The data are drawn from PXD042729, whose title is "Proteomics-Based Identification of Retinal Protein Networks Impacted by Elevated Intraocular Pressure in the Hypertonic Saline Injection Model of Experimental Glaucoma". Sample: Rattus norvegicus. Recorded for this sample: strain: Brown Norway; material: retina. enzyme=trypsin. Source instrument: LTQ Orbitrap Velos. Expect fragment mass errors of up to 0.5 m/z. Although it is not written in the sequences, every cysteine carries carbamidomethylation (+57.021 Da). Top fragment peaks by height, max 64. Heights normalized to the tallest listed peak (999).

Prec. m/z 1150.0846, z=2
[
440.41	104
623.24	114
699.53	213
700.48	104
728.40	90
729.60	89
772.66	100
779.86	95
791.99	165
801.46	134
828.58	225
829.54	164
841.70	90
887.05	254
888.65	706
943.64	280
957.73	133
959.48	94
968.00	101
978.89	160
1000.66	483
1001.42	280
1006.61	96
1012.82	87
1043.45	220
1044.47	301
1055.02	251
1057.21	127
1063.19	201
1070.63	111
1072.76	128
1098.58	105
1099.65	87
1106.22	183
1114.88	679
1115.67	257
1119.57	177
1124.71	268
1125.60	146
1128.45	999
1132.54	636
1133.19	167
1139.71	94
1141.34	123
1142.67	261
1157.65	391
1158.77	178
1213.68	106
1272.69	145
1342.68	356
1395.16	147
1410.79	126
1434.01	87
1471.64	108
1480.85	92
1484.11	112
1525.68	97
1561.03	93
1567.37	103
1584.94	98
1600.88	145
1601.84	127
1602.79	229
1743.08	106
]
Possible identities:
1. TLAEINASRADAEEEAATRIPA	0.99
Mods: none
Elemental formula: C95H159N29O37
Bonds covered: 8 of 21
Protein: Cytoplasmic dynein 1 intermediate chain 2 (Dync1i2, Q62871)
Species: Rattus norvegicus
Neutral mass: 2298.155 Da
Residues whose order the peaks leave open: T1-A10, A16-R19, P21-A22
Peak assignments:
[
440.41	104 unknown
623.24	114 unknown
699.53	213 y7
700.48	104 y7 iso1
728.40	90 unknown
729.60	89 unknown
772.66	100 unknown
779.86	95 unknown
791.99	165 unknown
801.46	134 unknown
828.58	225 y8
829.54	164 unknown
841.70	90 unknown
887.05	254 unknown
888.65	706 unknown
943.64	280 unknown
957.73	133 unknown
959.48	94 unknown
968.00	101 unknown
978.89	160 unknown
1000.66	483 b19^2+
1001.42	280 unknown
1006.61	96 unknown
1012.82	87 unknown
1043.45	220 unknown
1044.47	301 unknown
1055.02	251 unknown
1057.21	127 b20^2+
1063.19	201 unknown
1070.63	111 unknown
1072.76	128 unknown
1098.58	105 unknown
1099.65	87 unknown
1106.22	183 unknown
1114.88	679 unknown
1115.67	257 unknown
1119.57	177 unknown
1124.71	268 b11-H2O
1125.60	146 unknown
1128.45	999 unknown
1132.54	636 unknown
1133.19	167 unknown
1139.71	94 unknown
1141.34	123 precursor-H2O^2+
1142.67	261 b11
1157.65	391 y11
1158.77	178 y11 iso1
1213.68	106 b12
1272.69	145 y12
1342.68	356 b13
1395.16	147 unknown
1410.79	126 unknown
1434.01	87 unknown
1471.64	108 b14
1480.85	92 unknown
1484.11	112 unknown
1525.68	97 unknown
1561.03	93 unknown
1567.37	103 unknown
1584.94	98 unknown
1600.88	145 b15
1601.84	127 b15 iso1
1602.79	229 unknown
1743.08	106 unknown
]